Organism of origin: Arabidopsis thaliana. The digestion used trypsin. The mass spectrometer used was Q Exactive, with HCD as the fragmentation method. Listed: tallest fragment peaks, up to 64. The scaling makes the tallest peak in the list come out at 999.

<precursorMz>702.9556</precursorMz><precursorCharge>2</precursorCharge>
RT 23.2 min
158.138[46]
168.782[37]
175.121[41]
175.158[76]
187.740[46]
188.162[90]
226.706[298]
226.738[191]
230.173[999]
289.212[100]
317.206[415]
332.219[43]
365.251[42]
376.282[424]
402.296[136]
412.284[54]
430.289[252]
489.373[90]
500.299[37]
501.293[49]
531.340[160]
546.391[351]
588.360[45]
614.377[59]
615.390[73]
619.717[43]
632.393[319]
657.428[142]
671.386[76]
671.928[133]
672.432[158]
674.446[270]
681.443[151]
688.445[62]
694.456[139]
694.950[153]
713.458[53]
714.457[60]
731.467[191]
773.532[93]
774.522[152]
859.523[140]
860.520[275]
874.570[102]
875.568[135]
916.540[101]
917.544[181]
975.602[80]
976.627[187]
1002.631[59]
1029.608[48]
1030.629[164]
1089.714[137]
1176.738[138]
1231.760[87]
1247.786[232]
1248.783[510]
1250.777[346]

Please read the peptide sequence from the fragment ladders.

Precursor: m/z 702.9556; charge: 2+; neutral mass: 1403.897 Da.

Here is the y series, read from the C-terminus and starting from water plus a proton (19.018):
y1 376.282: +357.264 = K(+229.16)
y2 489.373: +113.091 = L/I
y3 546.391: +57.018 = G
y4 674.446: +128.055 = Q
y5 773.532: +99.086 = V
y6 874.570: +101.038 = T
y7 975.602: +101.032 = T
From: last y ion; to: whole peptide (MH+); difference: 429.30 = residues left unassigned

Stepping through the b ions from the N-terminus, beginning from a proton (1.007):
b1 317.206: +316.199 = S with the terminal +229.16
b2 430.289: +113.083 = L/I
b3 531.340: +101.051 = T
b4 632.393: +101.053 = T
b5 731.467: +99.074 = V
b6 859.523: +128.056 = Q
b7 916.540: +57.017 = G
b8 1029.608: +113.068 = L/I
Whole peptide (MH+, less water) minus the last b ion: 357.29 = K(+229.16)

With a calculated mass of 1403.875 Da, (tmt)-SLTTVQGLK(tmt) is the matched peptide. Caveat: nothing in these steps tells L from I.

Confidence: firm, 99%
Fragment ions: 230.173 is intact tag, 289.212 is a1, 317.206 is b1, 376.282 is y1, 402.296 is a2, 412.284 is b2-H2O, 430.289 is b2, 489.373 is y2, 531.340 is b3, 546.391 is y3, 614.377 is b4-H2O, 632.393 is b4, 657.428 is y4-NH3, 674.446 is y4, 694.456 is precursor-NH3++, 694.950 is precursor-NH3++ isotope, 713.458 is b5-H2O, 731.467 is b5, 773.532 is y5, 859.523 is b6, 874.570 is y6, 916.540 is b7, 975.602 is y7, 1029.608 is b8